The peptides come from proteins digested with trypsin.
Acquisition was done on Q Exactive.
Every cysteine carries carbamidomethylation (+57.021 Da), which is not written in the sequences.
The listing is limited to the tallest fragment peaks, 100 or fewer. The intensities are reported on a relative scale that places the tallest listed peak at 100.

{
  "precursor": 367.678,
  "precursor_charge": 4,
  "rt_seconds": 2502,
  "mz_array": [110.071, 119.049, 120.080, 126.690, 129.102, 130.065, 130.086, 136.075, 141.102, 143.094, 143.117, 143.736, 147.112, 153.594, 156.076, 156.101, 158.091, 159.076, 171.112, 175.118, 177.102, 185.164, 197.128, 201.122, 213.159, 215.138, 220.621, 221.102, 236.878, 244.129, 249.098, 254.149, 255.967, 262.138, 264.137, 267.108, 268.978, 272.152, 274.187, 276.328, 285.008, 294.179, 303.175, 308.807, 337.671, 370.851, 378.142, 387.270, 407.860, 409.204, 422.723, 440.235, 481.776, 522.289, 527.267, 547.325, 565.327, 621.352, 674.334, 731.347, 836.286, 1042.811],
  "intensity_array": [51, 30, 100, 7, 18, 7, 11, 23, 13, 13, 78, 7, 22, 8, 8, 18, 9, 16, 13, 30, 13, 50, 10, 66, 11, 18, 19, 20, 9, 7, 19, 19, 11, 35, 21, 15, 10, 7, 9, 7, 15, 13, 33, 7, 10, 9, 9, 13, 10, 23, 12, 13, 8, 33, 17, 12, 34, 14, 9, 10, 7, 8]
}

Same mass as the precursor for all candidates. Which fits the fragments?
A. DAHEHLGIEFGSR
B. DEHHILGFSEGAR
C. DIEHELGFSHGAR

(C)

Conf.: 99%
Fragment matches: immonium F = 120.080 | a(2) = 201.122 | immonium H = 110.071 | y(3) = 303.175 | y(1) = 175.118 | y(5)++ = 264.137 | y(4)++ = 220.621 | y(5) = 527.267 | y(4) = 440.235 | y(8)++ = 422.723 | y(6)++ = 337.671 | y(1)-NH3 = 158.091 | y(10)+++ = 370.851 | y(6) = 674.334